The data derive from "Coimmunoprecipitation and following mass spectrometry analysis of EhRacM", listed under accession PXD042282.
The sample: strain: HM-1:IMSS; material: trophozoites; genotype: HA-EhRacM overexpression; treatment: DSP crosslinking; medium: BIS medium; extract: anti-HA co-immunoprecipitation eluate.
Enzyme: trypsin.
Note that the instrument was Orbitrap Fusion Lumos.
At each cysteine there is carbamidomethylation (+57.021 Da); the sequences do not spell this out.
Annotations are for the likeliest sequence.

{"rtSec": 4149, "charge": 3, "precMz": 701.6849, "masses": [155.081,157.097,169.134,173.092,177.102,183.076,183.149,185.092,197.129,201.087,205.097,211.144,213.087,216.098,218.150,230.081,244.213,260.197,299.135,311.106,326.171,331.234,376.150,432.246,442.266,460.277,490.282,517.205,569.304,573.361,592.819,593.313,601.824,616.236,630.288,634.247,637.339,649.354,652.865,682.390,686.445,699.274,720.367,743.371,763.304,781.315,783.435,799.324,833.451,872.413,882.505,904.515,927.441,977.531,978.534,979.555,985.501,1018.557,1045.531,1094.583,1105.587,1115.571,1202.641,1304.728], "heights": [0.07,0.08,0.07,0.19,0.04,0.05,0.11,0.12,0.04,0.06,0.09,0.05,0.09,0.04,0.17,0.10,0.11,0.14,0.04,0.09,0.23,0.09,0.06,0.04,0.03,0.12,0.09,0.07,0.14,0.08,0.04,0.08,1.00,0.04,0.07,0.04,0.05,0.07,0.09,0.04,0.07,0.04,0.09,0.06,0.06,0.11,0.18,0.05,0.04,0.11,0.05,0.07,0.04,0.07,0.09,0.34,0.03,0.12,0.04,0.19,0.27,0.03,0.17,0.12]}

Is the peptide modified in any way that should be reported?
No, none.

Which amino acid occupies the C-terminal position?
Lysine, symbol K.

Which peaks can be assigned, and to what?
a2: 177.102
b2: 205.097
y2: 260.197
internal PID: 326.171
y4: 432.246
y9²⁺: 490.282
y5: 569.304
b7-H2O: 634.247
y12²⁺: 652.865
y6: 682.390
b8-H2O: 781.315
y7: 783.435
b8: 799.324
y8: 882.505
y9: 979.555
y10: 1094.583
y12: 1304.728

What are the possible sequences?
  FGTDGSSFPIDPVTIHGDIK [secure, 99%]

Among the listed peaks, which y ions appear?
y2, y4, y5, y6, y7, y8, y9, y10 and y12.

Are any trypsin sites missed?
No, none.

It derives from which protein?
Phosphatidylinositol 3,4,5-trisphosphate 3-phosphatase and dual-specificity protein phosphatase PTEN (EHI_197010, C4LVB8), residues 305 to 324.